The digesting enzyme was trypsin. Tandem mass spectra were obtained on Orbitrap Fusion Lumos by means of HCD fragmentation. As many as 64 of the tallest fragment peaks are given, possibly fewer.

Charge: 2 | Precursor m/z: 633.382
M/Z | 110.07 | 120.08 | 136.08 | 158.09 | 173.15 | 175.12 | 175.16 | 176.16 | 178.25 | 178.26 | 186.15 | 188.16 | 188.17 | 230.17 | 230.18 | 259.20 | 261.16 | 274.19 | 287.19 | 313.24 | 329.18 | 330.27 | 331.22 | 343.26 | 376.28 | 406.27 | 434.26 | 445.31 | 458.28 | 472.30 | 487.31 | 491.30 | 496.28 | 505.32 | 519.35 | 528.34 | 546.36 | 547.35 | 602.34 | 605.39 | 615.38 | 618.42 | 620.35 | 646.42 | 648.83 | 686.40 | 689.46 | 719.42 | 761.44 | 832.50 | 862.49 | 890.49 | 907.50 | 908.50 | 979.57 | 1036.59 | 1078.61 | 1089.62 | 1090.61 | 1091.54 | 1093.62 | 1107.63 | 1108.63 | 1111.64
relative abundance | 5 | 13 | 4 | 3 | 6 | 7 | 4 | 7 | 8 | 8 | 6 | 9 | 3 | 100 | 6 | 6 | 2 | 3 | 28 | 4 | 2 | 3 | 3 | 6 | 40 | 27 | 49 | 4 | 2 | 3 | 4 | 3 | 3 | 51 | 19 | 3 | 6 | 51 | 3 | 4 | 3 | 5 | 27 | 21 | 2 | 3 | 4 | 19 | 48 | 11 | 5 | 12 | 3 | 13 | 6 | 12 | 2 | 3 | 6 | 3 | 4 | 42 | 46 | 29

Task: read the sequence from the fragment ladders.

The neutral mass of the precursor (m/z 633.382, 2+) is 1264.749 Da.

y ladder from the C-terminus, baseline water + proton = 19.018:
y1 376.28: +357.26 = K(+229.16)
y2 505.32: +129.04 = E
y3 620.35: +115.03 = D
y4 719.42: +99.07 = V
y5 832.50: +113.08 = L/I
y6 979.57: +147.07 = F
Between the last y ion and the whole peptide (MH+): 286.19 = G with the terminal +229.16

b-ion series, N-terminus onward, starting at 1.007 (a proton):
b1 287.19: +286.18 = G with the terminal +229.16
b2 434.26: +147.07 = F
b3 547.35: +113.09 = L/I
b4 646.42: +99.07 = V
b5 761.44: +115.02 = D
b6 890.49: +129.05 = E
Delta (MH+ - H2O - last b): 357.26 = K(+229.16)

Matched peptide: (tmt)-GFLVDEK(tmt). Calculated mass: 1264.743 Da. Telling L from I takes more than these masses.

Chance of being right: 99%
Marked peaks:
mz,ion
230.17,intact tag
505.32,y2
547.35,b3
434.26,b2
761.44,b5
376.28,y1
287.19,b1
406.27,a2
620.35,y3
646.42,b4
519.35,a3
719.42,y4
120.08,immonium F
890.49,b6
832.50,y5
259.20,a1
979.57,y6
618.42,a4
862.49,a6
487.31,y2-H2O
602.34,y3-H2O
261.16,int. FL